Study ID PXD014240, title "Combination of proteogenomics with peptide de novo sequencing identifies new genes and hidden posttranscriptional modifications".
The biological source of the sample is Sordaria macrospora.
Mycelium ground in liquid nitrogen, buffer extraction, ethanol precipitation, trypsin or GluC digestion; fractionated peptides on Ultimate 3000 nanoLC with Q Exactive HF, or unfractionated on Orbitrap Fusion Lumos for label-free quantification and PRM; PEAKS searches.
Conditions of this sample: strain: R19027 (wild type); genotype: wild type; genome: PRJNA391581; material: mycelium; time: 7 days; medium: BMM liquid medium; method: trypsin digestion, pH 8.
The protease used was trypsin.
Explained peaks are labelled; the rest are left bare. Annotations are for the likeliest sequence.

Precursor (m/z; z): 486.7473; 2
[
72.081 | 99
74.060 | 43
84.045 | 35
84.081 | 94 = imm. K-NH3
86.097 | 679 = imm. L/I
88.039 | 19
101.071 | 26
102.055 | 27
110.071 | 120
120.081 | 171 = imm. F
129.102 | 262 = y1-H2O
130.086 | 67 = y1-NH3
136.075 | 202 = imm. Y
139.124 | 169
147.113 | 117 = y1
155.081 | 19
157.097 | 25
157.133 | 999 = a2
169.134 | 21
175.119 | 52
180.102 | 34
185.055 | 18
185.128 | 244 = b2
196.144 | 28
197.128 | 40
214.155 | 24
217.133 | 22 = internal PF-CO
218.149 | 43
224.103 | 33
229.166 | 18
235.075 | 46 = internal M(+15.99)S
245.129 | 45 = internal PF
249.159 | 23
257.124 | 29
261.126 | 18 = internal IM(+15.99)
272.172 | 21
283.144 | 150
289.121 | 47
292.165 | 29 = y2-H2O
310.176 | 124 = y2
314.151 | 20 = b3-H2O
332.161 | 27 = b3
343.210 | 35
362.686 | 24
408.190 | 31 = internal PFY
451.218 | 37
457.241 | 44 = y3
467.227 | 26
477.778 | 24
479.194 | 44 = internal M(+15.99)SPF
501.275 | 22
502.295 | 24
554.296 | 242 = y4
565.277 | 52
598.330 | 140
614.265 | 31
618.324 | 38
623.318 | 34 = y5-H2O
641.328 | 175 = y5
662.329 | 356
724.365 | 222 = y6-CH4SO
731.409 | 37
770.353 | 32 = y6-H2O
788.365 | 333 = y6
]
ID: AIM(+15.99)SPFYK 99%
Chemical formula: C46H69N9O12S
Theoretical neutral mass: 971.4786 Da
Intensity explained: 68%
Bond coverage: 6 of 7
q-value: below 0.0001
Source protein: Trafficking protein particle complex subunit 2 (SMACR_05285, A0A8S8ZI88)
Position in protein: 180-187
Order not shown by the fragments: A1-I2